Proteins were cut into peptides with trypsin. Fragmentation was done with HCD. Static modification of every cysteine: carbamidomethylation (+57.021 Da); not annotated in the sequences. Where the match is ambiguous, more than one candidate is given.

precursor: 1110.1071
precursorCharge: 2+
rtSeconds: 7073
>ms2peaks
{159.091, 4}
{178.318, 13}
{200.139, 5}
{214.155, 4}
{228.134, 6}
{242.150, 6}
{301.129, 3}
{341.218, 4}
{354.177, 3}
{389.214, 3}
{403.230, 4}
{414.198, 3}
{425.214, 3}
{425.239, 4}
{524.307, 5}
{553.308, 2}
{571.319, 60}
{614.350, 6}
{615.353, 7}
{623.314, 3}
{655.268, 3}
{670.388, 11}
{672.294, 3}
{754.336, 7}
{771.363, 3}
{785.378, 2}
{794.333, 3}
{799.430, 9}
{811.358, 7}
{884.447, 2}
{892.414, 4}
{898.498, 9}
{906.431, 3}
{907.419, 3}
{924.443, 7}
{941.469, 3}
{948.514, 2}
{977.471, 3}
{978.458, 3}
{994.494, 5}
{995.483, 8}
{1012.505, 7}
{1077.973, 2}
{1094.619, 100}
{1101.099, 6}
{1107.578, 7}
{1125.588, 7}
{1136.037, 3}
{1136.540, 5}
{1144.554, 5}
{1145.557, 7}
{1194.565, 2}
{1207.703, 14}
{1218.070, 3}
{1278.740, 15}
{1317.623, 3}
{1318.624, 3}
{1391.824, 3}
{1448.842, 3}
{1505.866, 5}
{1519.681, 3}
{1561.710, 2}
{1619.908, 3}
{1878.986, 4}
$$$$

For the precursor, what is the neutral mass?
That works out to 2218.200 Da: (m/z − 1.00728) × 2.

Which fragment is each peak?
y2-H2O = 200.139 | a2 = 214.155 | b2 = 242.150 | b3 = 341.218 | internal PAGQ = 354.177 | y4 = 403.230 | internal PAGQA = 425.214 | internal PVVE = 425.239 | internal PVVEV = 524.307 | y6 = 571.319 | y7 = 670.388 | b8-NH3 = 754.336 | b8 = 771.363 | y8 = 799.430 | b9-NH3 = 811.358 | y9 = 898.498 | b10-NH3 = 924.443 | b10 = 941.469 | b11-H2O = 994.494 | b11-NH3 = 995.483 | b11 = 1012.505 | y11 = 1094.619 | precursor-H2O²⁺ = 1101.099 | b12-H2O = 1107.578 | b12 = 1125.588 | y12 = 1207.703 | y13 = 1278.740 | y14 = 1391.824 | y15 = 1448.842 | y16 = 1505.866 | y17 = 1619.908 | y20 = 1878.986

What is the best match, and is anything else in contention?
QLVGSDNGGLAIPVVEVPAGQAK
Assignment confidence: confident
Further peaks fit a co-eluting peptide: NLADFMAQYPATNVEVAGHTDSVGPDAYNQK (3+, m/z 1108.52): b2 = 228.134 | y3 = 389.214 | b4 = 414.198 | y5 = 623.314 | y8 = 892.414